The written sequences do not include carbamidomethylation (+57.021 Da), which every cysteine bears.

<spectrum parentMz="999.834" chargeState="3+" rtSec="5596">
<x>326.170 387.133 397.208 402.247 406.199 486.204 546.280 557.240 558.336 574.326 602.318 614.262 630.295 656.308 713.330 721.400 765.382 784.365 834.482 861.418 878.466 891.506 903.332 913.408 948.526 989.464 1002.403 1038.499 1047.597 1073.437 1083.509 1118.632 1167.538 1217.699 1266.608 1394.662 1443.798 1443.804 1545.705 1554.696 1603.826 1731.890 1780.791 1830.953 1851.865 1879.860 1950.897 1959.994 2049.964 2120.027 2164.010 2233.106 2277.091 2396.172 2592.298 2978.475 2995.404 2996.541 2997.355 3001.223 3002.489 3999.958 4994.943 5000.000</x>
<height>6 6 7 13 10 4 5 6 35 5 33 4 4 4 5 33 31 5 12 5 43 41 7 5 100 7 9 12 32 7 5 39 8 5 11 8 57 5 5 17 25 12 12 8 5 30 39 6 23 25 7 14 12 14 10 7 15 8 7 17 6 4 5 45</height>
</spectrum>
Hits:
* LYEPVYLCEVQCPEVAVGGIYGVLNR, confident
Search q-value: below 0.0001
Order not shown by the fragments: L1-E3, P4-V5, P13-E14, G22-V23, L24-R26
Peaks accounted for:
- internal EPV, 326.170
- internal CPE, 387.133
- internal PEVA, 397.208
- y3, 402.247
- b3, 406.199
- internal CPEV, 486.204
- y5, 558.336
- a5, 574.326
- b5, 602.318
- y6, 721.400
- b6, 765.382
- y7, 834.482
- b7, 878.466
- y8, 891.506
- y9, 948.526
- b8, 1038.499
- y10, 1047.597
- y11, 1118.632
- b9, 1167.538
- y12, 1217.699
- b10, 1266.608
- b11, 1394.662
- y14, 1443.798
- b12, 1554.696
- y15, 1603.826
- y16, 1731.890
- b14, 1780.791
- y17, 1830.953
- a15, 1851.865
- b15, 1879.860
- b16, 1950.897
- y18, 1959.994
- b17, 2049.964
- y19, 2120.027
- b19, 2164.010
- y20, 2233.106
- b20, 2277.091
- y21, 2396.172
- y23, 2592.298

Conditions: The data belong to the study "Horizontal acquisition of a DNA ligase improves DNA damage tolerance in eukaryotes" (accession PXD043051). The sample originates from Adineta vaga. Conditions of this sample: material: whole animal soluble protein extract. Peptides were generated by digestion with trypsin. Data acquired on timsTOF Pro.